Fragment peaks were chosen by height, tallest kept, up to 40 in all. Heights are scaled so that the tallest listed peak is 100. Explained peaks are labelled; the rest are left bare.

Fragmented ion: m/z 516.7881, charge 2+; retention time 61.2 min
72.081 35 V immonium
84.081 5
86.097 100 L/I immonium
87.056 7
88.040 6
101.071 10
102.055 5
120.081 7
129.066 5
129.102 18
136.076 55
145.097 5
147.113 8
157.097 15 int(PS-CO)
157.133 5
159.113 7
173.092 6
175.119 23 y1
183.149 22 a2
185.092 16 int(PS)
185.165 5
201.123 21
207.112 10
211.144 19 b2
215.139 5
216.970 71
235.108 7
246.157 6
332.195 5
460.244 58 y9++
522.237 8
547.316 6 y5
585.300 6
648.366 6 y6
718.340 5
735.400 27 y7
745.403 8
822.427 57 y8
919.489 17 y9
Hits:
#1 LPSSTSVSVR [99%]
Mods: none
Elemental formula: C43H77N13O16
Calculated mass: 1031.5611 Da
Matched intensity: 57%
Bonds covered: 6 of 9
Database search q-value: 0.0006

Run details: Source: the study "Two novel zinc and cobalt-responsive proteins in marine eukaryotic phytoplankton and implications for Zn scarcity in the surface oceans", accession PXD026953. Recorded for this sample: organism: Thalassiosira pseudonana; strain: CCMP1335; material: whole cells; treatment: zinc added (no cobalt); time: log phase; medium: EDTA-buffered trace metal seawater medium. Enzyme used for proteolysis: trypsin. These spectra were measured on Q Exactive.